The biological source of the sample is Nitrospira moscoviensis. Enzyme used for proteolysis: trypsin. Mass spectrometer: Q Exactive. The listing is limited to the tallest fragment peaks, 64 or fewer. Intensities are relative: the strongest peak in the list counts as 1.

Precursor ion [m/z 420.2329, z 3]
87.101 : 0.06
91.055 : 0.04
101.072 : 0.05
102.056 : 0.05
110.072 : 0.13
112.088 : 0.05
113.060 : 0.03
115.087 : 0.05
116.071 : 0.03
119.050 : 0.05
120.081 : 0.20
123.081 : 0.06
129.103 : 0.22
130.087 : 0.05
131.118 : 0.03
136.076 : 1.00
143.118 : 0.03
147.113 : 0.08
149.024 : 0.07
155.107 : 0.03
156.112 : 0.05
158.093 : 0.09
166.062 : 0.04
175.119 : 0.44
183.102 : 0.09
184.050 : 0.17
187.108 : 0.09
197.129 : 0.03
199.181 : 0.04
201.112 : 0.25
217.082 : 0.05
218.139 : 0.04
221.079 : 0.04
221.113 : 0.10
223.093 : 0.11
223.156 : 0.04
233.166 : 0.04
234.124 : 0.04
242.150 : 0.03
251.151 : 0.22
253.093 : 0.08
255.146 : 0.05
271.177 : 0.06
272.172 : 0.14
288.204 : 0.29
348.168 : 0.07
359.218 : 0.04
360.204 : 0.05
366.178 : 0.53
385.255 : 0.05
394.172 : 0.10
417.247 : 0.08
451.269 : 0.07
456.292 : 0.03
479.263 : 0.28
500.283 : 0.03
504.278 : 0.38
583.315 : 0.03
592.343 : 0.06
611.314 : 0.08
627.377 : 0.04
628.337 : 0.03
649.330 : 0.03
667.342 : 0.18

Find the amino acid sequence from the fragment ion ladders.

The precursor ion at m/z 420.2329 carries charge 3+, so its neutral mass is 1257.677 Da.

y ladder, starting at 19.018 for water plus a proton, read from the C-terminus:
y1 175.119: +156.101 = R
y2 288.204: +113.085 = L/I
y3 417.247: +129.043 = E
y4 504.278: +87.031 = S
y5 667.342: +163.064 = Y
Step from the final y ion to the whole peptide (MH+): 591.34 = an unread stretch

b ladder, read from the N-terminal end, beginning with a proton (1.007):
b2 251.151: +250.144 = possibly H + L/I
b3 366.178: +115.027 = D
b4 479.263: +113.085 = L/I
b5 592.343: +113.080 = L/I

Reading, N- to C-terminus: [gap 250.144]DLLYSELR (unresolved stretches are given as masses). Mass does not tell L from I, so L stands for either.

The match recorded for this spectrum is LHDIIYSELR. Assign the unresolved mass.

LH accounts for the 250.144 gap (calc. 250.143).
Calculated mass 1257.672 Da; observed 1257.677 Da.

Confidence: firm
Fragment assignments: {"y1": 175.119, "y2": 288.204, "y3": 417.247, "y4": 504.278, "y5": 667.342, "b2": 251.151, "b3": 366.178, "b4": 479.263, "b5": 592.343, "y1-NH3": 158.093, "y2-NH3": 271.177, "y5-H2O": 649.330, "b3-H2O": 348.168, "a2": 223.156, "a4": 451.269, "int. SE": 217.082, "int. HD": 253.093, "immonium E": 102.056, "immonium H": 110.072, "immonium R-NH3": 112.088, "immonium Y": 136.076}